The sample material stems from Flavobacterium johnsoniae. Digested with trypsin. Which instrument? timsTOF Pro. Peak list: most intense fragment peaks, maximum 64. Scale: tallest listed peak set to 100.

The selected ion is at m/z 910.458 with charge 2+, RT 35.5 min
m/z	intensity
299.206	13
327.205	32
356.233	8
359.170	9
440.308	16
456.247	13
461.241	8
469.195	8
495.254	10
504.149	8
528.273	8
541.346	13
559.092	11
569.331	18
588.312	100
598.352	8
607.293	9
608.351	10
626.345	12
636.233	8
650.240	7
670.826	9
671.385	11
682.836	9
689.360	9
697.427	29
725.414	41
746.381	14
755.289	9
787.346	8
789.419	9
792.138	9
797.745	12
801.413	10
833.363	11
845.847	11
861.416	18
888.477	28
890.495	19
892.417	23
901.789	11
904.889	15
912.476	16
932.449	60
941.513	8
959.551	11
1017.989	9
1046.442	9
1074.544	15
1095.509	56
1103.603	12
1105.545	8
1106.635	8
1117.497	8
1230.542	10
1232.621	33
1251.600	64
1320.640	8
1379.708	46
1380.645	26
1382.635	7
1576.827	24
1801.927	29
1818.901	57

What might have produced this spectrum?
GGVILEGVYADGTPNTTR
Confidence in the match: 99%

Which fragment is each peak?
299.206  a4+
327.205  b4+
569.331  b6+
588.312  y5+
689.360  y6+
697.427  a8+
725.414  b8+
746.381  y7+
861.416  y8+
888.477  b9+
932.449  y9+
941.513  b10-H2O+
1074.544  b11+
1095.509  y10+
1232.621  b13+
1251.600  y12+
1380.645  y13+

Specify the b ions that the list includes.
b4, b6, b8, b9, b11 and b13.

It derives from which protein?
SusC-like TonB-dependent receptor (Fjoh_0403, A5FMY7), residues 961 to 978.

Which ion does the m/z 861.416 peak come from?
The peak at m/z 861.416 is the ion y8+, which here means the last 8 residues (DGTPNTTR), charge 1+.